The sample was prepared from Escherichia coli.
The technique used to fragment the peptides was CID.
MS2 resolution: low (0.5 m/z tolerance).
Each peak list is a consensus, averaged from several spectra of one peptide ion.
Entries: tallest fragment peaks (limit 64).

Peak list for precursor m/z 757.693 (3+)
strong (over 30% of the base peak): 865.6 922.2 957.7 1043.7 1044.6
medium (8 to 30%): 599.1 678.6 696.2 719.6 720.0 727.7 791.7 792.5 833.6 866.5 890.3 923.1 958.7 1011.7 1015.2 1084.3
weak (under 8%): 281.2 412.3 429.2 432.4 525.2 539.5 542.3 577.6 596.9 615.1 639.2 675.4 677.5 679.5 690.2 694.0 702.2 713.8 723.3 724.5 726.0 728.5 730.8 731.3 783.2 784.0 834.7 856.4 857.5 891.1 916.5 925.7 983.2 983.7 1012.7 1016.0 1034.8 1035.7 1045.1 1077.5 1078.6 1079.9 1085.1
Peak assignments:
432.4: y4+
1077.5: y10+
539.5: y10++
596.9: y11++ +D
678.6: y12++ +Y
727.7: y13++ +V
865.6: y15++ +M(+15.99)Q
922.2: y16++ +I
957.7: y17++ +A
1015.2: y18++ +D
1043.7: y19++ +G
696.2: y19+++
720.0: y20+++ +A
429.2: b5+
542.3: b6+ +I
916.5: b9+ +M(+15.99)QV
525.2: b6-NH3+
791.7: y14++ or y7+
1078.6: y10+ isotope
Proposed peptides:
  NAGDAIM(+15.99)QVYDGTKPM(+15.99)DVVSK | 99%
Formula: C95H155N25O35S2 | Monoisotopic mass: 2270.0559 Da | Protein: 3'(2'),5'-bisphosphate nucleotidase CysQ (cysQ, P22255) | Residues: 11-31 | Organism: Escherichia coli | Stretches of unproven order: M7-Q8, G12-D17, V18-K21